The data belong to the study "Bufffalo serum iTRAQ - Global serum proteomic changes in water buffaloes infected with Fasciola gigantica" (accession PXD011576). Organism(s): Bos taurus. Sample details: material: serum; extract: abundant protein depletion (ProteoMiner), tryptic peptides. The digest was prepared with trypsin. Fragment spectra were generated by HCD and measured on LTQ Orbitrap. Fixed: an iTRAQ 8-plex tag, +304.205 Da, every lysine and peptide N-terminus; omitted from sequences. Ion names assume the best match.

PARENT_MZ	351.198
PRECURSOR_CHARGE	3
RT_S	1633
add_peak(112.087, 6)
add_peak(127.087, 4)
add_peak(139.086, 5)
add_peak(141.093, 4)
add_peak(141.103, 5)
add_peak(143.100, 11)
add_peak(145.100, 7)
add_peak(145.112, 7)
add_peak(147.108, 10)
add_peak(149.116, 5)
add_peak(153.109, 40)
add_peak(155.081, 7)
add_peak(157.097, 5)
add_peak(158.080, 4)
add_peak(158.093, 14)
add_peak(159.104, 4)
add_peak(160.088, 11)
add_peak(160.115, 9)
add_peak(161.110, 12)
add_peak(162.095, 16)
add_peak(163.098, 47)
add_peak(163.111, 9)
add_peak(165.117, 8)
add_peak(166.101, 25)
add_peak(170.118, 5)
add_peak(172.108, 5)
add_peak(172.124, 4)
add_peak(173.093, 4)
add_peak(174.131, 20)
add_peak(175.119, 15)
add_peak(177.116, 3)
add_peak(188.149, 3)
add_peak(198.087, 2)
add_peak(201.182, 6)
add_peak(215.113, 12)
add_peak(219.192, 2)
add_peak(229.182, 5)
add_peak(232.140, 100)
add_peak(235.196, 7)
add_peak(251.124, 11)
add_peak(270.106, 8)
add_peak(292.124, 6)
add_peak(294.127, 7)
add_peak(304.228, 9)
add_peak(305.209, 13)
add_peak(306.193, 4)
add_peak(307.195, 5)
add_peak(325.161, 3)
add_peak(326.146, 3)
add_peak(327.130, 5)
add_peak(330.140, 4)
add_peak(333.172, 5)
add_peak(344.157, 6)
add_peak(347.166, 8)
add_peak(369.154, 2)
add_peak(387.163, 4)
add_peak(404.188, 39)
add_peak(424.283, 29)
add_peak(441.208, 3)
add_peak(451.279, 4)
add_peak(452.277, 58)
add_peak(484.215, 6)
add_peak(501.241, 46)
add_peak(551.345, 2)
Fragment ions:
112.087,Imm-R-NH3
127.087,internal PG-CO
155.081,internal PG
158.093,y1-NH3
175.119,y1
215.113,y2-NH3
232.140,y2
251.124,y5 2+
270.106,internal PGN[Deamidated]
327.130,internal PGN[Deamidated]G
330.140,y3-NH3
347.166,y3
387.163,y4-NH3
404.188,y4
424.283,a1
452.277,b1
484.215,y5-NH3
501.241,y5
551.345,b2
What it could be:
1. FVPGN[Deamidated]GR - 99%
Mods: deamidation on N5 | Chemical formula: C40[13C]7H74N13[15N]O13 | Theoretical neutral mass: 1050.5765 Da | Share of listed intensity explained: 50% | Source protein: CD5 molecule like (CD5L, A6QNW7) | Location: 400-406 | Protein's organism: Bos taurus | Neutral mass: 1050.572 Da | Order taken from the database: none